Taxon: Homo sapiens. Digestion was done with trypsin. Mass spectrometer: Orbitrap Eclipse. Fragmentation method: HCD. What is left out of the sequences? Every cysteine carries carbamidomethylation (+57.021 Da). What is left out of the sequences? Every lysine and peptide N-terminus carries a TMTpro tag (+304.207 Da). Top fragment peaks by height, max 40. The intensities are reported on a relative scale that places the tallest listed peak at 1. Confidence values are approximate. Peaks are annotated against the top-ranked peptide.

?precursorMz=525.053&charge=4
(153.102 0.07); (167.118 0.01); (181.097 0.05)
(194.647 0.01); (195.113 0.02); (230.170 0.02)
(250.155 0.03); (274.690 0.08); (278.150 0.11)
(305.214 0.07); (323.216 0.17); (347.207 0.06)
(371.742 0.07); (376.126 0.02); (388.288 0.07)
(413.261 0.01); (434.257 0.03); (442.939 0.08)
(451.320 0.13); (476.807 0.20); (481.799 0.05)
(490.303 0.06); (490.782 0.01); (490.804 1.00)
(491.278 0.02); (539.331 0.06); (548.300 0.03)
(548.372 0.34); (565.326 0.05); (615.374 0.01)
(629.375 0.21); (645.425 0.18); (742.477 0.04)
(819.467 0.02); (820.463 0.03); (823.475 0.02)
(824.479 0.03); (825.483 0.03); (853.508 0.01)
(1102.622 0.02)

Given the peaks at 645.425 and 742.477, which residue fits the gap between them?
The observed gap, 97.052, agrees with the residue mass of proline (P), 97.053.

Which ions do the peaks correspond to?
- y(1), 451.320
- y(2), 548.372
- y(2) 2+, 274.690
- y(3), 645.425
- y(3) 2+, 323.216
- y(4), 742.477
- y(4) 2+, 371.742
- b(1), 434.257
- b(2), 491.278
- b(3), 548.300
- b(4) 2+, 490.804
- b(5) 2+, 539.331
- y(5)-H3PO4 2+, 413.261
- y(10)-H2O 2+, 823.475
- b(4)-H2O 2+, 481.799
- b(7)-H3PO4 2+, 629.375
- internal PP-CO, 167.118
- internal PP, 195.113
- internal PPT(+79.97), 376.126
- tag ion, 305.214

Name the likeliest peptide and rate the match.
1) EGGKPPT(+79.97)PPPK [99%]

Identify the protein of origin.
Pleckstrin homology domain-containing family O member 2 (PLEKHO2, Q8TD55), residues 305 to 315.

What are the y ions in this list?
y1, y2, y3 and y4.

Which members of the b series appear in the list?
b1, b2, b3, b4 and b5.

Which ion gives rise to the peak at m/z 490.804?
The ion b(4) 2+ gives the peak at m/z 490.804; it corresponds to the first 4 residues (EGGK), charge 2+.